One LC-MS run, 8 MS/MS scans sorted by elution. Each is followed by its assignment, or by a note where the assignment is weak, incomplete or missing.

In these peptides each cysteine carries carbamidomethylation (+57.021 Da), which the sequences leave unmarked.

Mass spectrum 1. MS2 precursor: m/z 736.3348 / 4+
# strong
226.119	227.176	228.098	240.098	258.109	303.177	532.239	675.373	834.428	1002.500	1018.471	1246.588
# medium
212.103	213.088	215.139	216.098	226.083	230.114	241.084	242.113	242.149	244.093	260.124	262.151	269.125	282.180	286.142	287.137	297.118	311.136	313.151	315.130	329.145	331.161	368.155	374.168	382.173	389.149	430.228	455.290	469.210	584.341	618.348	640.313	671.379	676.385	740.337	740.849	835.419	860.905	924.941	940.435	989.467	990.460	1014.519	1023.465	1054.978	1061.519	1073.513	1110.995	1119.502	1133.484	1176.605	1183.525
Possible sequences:
1) ATASSSAQEMEQQLAERECPPHAEQR selected as M+1 | 0.90
Elemental formula: C117H189N39O46S2 | Calculated monoisotopic mass: 2940.3090 Da | Order not shown by the fragments: A1-S4, S5-A7, Q13-L14, A15-C19, H22-E24, Q25-R26
Peak assignments: 226.119: b(3)-H2O, 242.113: int(TAS-H2O), 260.124: int(TAS), 269.125: int(SAQ-H2O), 287.137: int(SAQ), 303.177: y(2), 311.136: int(AQE-H2O), 313.151: b(4)-H2O, 329.145: int(AQE), 331.161: b(4), 374.168: int(SSAQ), 389.149: int(QEM), 640.313: y(5), 740.337: y(12)(2+), 834.428: y(7), 860.905: y(14)(2+), 924.941: y(15)(2+), 989.467: y(16)(2+), 1054.978: y(17)(2+), 1110.995: y(18)-NH3(2+), 1119.502: y(18)(2+), 1183.525: y(19)(2+)

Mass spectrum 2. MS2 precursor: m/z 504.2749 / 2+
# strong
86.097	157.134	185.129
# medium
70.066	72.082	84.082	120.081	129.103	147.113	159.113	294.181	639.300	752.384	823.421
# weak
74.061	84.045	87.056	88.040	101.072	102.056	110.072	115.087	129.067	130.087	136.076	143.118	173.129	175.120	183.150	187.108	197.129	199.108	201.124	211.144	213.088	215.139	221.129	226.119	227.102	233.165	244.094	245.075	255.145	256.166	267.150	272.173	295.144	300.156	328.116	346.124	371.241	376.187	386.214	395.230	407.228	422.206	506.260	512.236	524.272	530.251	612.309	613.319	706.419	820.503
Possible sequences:
1) ALALDETFK | 0.99
Elemental formula: C46H74N10O15 | Calculated monoisotopic mass: 1006.5335 Da | Order not shown by the fragments: A1-L2
Peak assignments: 74.061: T immonium, 84.045: E-H2O immonium, 84.082: K-NH3 immonium, 86.097: L/I immonium, 88.040: D immonium, 102.056: E immonium, 120.081: F immonium, 129.103: y(1)-H2O, 130.087: y(1)-NH3, 147.113: y(1), 157.134: a(2), 185.129: b(2), 245.075: int(DE), 256.166: b(3), 294.181: y(2), 300.156: int(ALD), 328.116: int(DET-H2O), 346.124: int(DET), 395.230: y(3), 506.260: y(4)-H2O, 524.272: y(4), 613.319: b(6), 639.300: y(5), 752.384: y(6), 823.421: y(7)

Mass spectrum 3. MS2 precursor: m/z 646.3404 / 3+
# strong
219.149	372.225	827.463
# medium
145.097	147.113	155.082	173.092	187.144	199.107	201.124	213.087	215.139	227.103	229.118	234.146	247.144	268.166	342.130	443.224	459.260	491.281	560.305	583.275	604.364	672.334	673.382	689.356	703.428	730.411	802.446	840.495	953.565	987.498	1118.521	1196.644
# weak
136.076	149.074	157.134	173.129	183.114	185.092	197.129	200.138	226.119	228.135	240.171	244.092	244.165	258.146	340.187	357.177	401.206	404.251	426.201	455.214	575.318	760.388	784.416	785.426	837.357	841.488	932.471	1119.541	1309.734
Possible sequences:
1) ATIDPELN[+0.9840]EIHVLSGLSK | 0.55
2) ATIDPELNEIHVLSGLSK selected as M+1 | 0.35
The extra dalton could be deamidation or an isotope peak.
Peak assignments for the first candidate: 145.097: a(2), 147.113: y(1), 155.082: b(2)-H2O, 173.092: b(2), 234.146: y(2), 258.146: int(LSG), 268.166: b(3)-H2O, 340.187: int(PEL), 342.130: int(DPE), 401.206: b(4), 404.251: y(4), 455.214: int(IDPE), 491.281: y(5), 604.364: y(6), 703.428: y(7), 840.495: y(8), 953.565: y(9)

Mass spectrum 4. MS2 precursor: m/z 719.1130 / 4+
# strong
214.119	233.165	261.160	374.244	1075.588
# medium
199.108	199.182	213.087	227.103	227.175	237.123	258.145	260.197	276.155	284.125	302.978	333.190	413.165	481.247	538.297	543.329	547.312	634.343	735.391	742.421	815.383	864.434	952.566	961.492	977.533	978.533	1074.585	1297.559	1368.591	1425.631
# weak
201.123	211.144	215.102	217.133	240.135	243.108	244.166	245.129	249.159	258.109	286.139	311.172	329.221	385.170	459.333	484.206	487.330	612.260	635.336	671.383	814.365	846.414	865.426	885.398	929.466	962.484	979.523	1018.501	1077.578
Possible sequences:
1) FLLLPDAEAQLDREGDAGPETSTAVEK selected as M+1 | 0.90
Elemental formula: C124H198N32O46 | Calculated monoisotopic mass: 2871.4138 Da | Order not shown by the fragments: F1-L2, P5-A17, T23-V25, E26-K27
Peak assignments: 199.108: int(PE-CO), 199.182: int(LL-CO), 211.144: int(LP), 213.087: int(PD), 227.103: int(PE), 227.175: int(LL), 233.165: a(2), 258.145: y(2)-H2O, 261.160: b(2), 276.155: y(2), 284.125: int(PDA), 374.244: b(3), 385.170: int(GPET), 413.165: int(PDAE), 459.333: a(4), 481.247: y(9)(2+), 484.206: int(PDAEA), 487.330: b(4), 547.312: y(5), 612.260: int(PDAEAQ), 634.343: y(6), 735.391: y(7), 846.414: y(8)-H2O, 864.434: y(8), 961.492: y(9), 1018.501: y(10)

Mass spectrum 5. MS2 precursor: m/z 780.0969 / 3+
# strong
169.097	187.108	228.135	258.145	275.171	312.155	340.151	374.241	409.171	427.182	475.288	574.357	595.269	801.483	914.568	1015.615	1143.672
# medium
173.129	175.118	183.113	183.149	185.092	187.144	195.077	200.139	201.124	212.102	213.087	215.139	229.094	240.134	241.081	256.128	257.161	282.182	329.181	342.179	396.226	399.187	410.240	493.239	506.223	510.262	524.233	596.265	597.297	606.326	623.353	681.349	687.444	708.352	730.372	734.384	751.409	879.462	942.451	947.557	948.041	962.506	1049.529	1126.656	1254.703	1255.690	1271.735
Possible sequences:
1) Q[+0.9840]EVSPALNNLQQTLNIVTVQK | 0.75
2) QEVSPALNNLQQTLNIVTVQK selected as M+1 | 0.10
3) QEVSPALN[+0.9840]NLQQTLNIVTVQK | 0.10
Peak assignments for the first candidate: 169.097: int(PA), 173.129: int(VT-CO), 183.113: int(VT-H2O), 185.092: int(SP), 187.108: int(VS), 187.144: int(TL-CO), 200.139: int(LN-CO), 201.124: int(VT), 215.139: int(TL), 228.135: int(LN), 229.094: int(NN), 241.081: b(2)-H2O, 256.128: int(SPA), 257.161: y(2)-H2O, 258.145: y(2)-NH3, 275.171: y(2), 282.182: int(PAL), 329.181: int(TLN), 340.151: b(3)-H2O, 342.179: int(LNN), 374.241: y(3), 396.226: int(PALN), 427.182: b(4)-H2O, 475.288: y(4), 524.233: b(5)-H2O, 574.357: y(5), 595.269: b(6)-H2O, 623.353: int(PALNNL), 687.444: y(6), 708.352: b(7)-H2O, 801.483: y(7), 914.568: y(8), 1015.615: y(9), 1049.529: b(10)-H2O, 1126.656: y(10)-NH3, 1143.672: y(10), 1254.703: y(11)-NH3, 1271.735: y(11)

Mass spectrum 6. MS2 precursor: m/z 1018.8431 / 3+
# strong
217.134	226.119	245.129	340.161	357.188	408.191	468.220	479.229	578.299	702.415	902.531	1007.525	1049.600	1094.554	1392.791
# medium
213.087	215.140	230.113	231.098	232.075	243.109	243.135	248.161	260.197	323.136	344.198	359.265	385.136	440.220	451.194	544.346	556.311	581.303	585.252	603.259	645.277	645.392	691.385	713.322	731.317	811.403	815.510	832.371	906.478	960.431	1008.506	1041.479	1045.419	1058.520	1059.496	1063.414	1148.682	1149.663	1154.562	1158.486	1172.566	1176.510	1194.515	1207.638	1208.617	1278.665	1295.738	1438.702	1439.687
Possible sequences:
1) LEDGTEFDSSLPQNQPFVFSLGTGQVIK selected as M+1 | 0.75
2) LEDGTEFDSSLPQN[+0.9840]QPFVFSLGTGQVIK | 0.05
3) other | 0.20
The extra dalton could be deamidation or an isotope peak.
Peak assignments for the first candidate: 215.140: a(2), 243.135: b(2), 260.197: y(2), 340.161: int(PQN), 344.198: int(PFV), 359.265: y(3), 468.220: int(PQNQ), 544.346: y(5), 578.299: int(PFVFS), 645.277: b(6), 645.392: y(6), 691.385: int(PFVFSL), 702.415: y(7), 815.510: y(8), 902.531: y(9), 1049.600: y(10), 1063.414: b(10)-H2O, 1148.682: y(11), 1176.510: b(11)-H2O, 1194.515: b(11), 1295.738: y(12), 1392.791: y(13)

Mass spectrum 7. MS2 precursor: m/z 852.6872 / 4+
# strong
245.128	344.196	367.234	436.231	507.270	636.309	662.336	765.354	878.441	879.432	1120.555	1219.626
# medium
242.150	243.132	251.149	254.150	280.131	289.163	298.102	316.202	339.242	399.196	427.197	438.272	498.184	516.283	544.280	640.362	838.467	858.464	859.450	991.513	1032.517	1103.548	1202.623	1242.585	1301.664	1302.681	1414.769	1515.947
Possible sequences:
1) LHTYFPVSSLGVLQEDSSNIVELLEEAFNR selected as M+1 | 0.85
2) other | 0.15
Elemental formula: C153H236N38O50 | Calculated monoisotopic mass: 3405.7093 Da | Order not shown by the fragments: L1-H2, T3-F5, P6-V7, L10-G11, Q14-I20, N29-R30
Peak assignments: 242.150: int(LQ), 243.132: int(EL), 245.128: int(FP), 251.149: b(2), 289.163: y(2), 344.196: int(FPV), 436.231: y(3), 507.270: y(4), 636.309: y(5), 662.336: b(5), 765.354: y(6), 858.464: b(7), 878.441: y(7), 991.513: y(8), 1032.517: b(9), 1103.548: y(9)-NH3, 1120.555: y(9), 1202.623: b(11), 1219.626: y(10), 1301.664: b(12), 1414.769: b(13)

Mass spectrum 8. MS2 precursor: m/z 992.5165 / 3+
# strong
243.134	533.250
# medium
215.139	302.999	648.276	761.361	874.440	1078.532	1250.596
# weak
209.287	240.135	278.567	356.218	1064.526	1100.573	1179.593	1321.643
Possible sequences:
1) ELIPAAFATWLLEAQAATGFLLDPCTR | 0.90
Elemental formula: C137H211N33O39S | Calculated monoisotopic mass: 2974.5263 Da | Order not shown by the fragments: E1-L2, P4-W10, L11-Q15, G19-F20, P24-R27
Peak assignments: 215.139: a(2), 240.135: int(PAA), 243.134: b(2), 356.218: b(3), 533.250: y(4), 648.276: y(5), 761.361: y(6), 874.440: y(7), 1078.532: y(9), 1100.573: b(10), 1179.593: y(10), 1321.643: y(12)

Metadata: The sample was obtained from Homo sapiens. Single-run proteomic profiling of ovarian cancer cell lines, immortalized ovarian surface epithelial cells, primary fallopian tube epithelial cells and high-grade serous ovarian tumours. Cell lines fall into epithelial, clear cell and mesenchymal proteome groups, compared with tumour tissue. Conditions of this sample: material: cell line; strain: CAOV3. Peptides were generated by digestion with trypsin. Frag. method: HCD.